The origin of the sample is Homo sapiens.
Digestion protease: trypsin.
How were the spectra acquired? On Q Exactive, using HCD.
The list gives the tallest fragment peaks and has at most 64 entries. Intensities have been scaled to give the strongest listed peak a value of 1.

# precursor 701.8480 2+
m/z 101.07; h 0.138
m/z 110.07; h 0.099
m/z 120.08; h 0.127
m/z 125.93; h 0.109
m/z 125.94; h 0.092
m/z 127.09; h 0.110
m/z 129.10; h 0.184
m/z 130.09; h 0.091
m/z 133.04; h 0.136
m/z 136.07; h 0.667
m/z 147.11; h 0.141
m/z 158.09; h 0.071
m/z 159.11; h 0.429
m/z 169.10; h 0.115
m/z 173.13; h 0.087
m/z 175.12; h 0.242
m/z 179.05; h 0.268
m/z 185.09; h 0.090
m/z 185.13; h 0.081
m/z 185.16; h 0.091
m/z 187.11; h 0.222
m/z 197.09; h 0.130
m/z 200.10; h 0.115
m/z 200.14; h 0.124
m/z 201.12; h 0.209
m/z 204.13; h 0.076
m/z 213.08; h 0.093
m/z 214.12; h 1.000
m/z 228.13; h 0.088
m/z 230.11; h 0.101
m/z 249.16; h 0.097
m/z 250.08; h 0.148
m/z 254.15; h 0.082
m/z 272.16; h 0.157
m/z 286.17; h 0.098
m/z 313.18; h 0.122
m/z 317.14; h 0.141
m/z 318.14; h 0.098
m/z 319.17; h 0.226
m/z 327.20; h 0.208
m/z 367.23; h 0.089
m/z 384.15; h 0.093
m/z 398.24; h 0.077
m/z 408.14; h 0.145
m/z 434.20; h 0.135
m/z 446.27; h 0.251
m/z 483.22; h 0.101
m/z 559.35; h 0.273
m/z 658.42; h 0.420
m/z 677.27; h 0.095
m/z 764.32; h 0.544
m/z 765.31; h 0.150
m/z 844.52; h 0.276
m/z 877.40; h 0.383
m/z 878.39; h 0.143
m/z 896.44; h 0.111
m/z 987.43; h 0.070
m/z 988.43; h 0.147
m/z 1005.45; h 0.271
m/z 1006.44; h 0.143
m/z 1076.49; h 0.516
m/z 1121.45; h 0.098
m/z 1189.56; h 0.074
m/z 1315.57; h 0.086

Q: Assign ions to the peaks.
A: 175.12 [y1] | 319.17 [y3] | 434.20 [y4] | 677.27 [y6] | 764.32 [y7] | 877.40 [y8] | 1005.45 [y9] | 1076.49 [y10] | 1189.56 [y11] | 214.12 [b2] | 327.20 [b3] | 398.24 [b4] | 158.09 [y1-NH3] | 987.43 [y9-H2O] | 988.43 [y9-NH3] | 197.09 [b2-NH3] | 313.18 [int. IAQ] | 101.07 [Imm-Q]

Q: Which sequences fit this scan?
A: VNIAQLSQDDSGR [0.99]

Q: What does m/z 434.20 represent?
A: Peak at m/z 434.20, assigned y4: the last 4 residues (DSGR), charge 1+.

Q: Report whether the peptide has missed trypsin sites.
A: None were missed.

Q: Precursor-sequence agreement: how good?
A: By calculation the m/z is 701.8497, which means an error of -2.4 ppm.

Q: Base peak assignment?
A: m/z 214.12 = b2; the first 2 residues (VN), charge 1+.